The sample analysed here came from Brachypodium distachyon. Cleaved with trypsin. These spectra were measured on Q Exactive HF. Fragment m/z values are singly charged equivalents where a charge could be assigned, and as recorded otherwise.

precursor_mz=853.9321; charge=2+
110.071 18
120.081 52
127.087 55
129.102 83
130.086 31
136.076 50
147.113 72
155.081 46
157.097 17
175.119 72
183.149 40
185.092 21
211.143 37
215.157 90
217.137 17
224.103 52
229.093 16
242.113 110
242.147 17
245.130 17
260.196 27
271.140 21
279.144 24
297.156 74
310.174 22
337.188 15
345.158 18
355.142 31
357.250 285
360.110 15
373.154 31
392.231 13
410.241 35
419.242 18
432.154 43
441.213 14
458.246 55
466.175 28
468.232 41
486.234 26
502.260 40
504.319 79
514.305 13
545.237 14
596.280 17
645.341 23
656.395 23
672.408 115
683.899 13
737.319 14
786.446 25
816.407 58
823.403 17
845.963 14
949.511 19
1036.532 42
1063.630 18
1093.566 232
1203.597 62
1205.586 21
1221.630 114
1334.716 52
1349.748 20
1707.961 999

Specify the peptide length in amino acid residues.
It contains 16 residues.

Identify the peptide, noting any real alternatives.
  GPSMLQGSYNPAFPLK (99%)

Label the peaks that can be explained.
mz,ion
120.08,F immonium
127.09,a2+
129.10,y1-H2O+
130.09,y1-NH3+
136.08,Y immonium
147.11,y1+
155.08,b2+
157.10,internal PS-CO
183.15,internal PL-CO
185.09,internal PS
211.14,internal PL
217.14,internal ML-CO
224.10,b3-H2O+
242.11,b3+
242.15,internal LQ
245.13,internal ML
260.20,y2+
345.16,a4+
355.14,b4-H2O+
357.25,y3+
373.15,b4+
458.25,a5+
468.23,b5-H2O+
486.23,b5+
504.32,y4+
596.28,b6-H2O+
672.41,y6+
786.45,y7+
816.41,y15-H2O++
949.51,y8+
1036.53,y9+
1093.57,y10+
1221.63,y11+
1334.72,y12+

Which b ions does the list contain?
b2, b3, b4 and b5.

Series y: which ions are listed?
y1, y2, y3, y4, y6, y7, y8, y9, y10, y11 and y12.

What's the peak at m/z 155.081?
Ion: b2+. m/z: 155.081. Corresponds to the first 2 residues (GP), charge 1+.

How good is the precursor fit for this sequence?
m/z calculated: 853.9322. Resulting error: -0.1 ppm.